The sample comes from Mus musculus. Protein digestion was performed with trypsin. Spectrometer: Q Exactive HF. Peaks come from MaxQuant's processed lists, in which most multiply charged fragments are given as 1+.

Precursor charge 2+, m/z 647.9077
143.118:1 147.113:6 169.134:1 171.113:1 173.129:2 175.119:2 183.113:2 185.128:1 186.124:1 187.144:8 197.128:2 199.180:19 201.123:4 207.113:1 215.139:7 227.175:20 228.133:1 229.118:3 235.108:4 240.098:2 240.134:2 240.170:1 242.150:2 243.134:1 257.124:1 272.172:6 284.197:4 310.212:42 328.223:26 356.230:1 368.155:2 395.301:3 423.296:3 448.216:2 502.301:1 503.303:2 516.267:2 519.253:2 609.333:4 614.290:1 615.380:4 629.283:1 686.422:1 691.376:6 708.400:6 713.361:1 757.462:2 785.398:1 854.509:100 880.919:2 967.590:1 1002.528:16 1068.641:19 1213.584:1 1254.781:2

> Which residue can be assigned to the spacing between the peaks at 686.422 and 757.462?
The gap equals 71.040 and corresponds to alanine (A), which has a residue mass of 71.037.

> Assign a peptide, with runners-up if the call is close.
IITIPAALQQVK
How sure: 0.99
Next best: none in contention

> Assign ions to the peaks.
y1 147.113; y4 502.301; y5 615.380; y6 686.422; y7 757.462; y8 854.509; y9 967.590; y10 1068.641; b2 227.175; b3 328.223; y3-H2O 356.230; b3-H2O 310.212; b4-H2O 423.296; a2 199.180; int(AL) 185.128; int(IT-CO) 187.144; int(IT-H2O) 197.128; int(IT) 215.139; int(QV) 228.133; int(PAA) 240.134; int(LQ) 242.150; int(QQ) 257.124; int(PAALQQ) 609.333

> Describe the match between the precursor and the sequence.
Calculated m/z 647.9083 implies an error of -0.9 ppm.

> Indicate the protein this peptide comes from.
DNA polymerase epsilon catalytic subunit A (Pole, Q9WVF7), residues 1144 to 1155.

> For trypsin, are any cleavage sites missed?
None.